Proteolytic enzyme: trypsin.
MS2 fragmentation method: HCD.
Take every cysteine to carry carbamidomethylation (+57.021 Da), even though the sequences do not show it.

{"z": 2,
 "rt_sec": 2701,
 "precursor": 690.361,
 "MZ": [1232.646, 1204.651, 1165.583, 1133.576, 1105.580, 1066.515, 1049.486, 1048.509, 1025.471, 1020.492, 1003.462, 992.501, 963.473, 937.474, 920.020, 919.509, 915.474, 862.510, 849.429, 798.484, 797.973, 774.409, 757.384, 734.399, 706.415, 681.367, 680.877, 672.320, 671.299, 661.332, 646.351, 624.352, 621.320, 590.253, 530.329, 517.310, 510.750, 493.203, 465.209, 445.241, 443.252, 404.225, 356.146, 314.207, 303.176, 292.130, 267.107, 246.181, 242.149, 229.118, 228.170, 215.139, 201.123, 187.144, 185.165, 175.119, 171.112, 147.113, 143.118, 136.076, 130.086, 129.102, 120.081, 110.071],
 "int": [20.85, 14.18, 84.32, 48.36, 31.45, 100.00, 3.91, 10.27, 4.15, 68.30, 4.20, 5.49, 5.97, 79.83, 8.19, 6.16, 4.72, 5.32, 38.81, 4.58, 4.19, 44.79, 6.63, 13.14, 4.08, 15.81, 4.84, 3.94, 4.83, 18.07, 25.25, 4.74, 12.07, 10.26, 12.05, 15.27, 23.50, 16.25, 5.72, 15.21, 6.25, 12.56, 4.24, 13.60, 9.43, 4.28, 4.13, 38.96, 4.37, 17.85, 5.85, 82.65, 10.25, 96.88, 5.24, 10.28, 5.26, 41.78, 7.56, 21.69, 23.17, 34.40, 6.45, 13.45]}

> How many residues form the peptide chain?
Its length is 12 residues.

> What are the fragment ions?
175.12	y1
303.18	y3
404.23	y4
517.31	y5
646.35	y6
774.41	y7
937.47	y8
1066.52	y9
1165.58	y10
215.14	b2
314.21	b3
443.25	b4
757.38	y7-NH3
1048.51	y9-H2O
1049.49	y9-NH3
187.14	a2
201.12	internal-VE-CO
229.12	internal-VE
292.13	internal-YQ
136.08	imm(Y)

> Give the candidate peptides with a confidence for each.
* TLVEYQELTGAR [firm]
Probable second peptide in the scan: RFSMVIDNGIVK, charge 2, m/z 689.88; its peaks: y1 147.11, y2 246.18, y5 530.33, b5 621.32, b6 734.40, b7 849.43, b8 963.47, b9 1020.49, b10 1133.58, b11 1232.65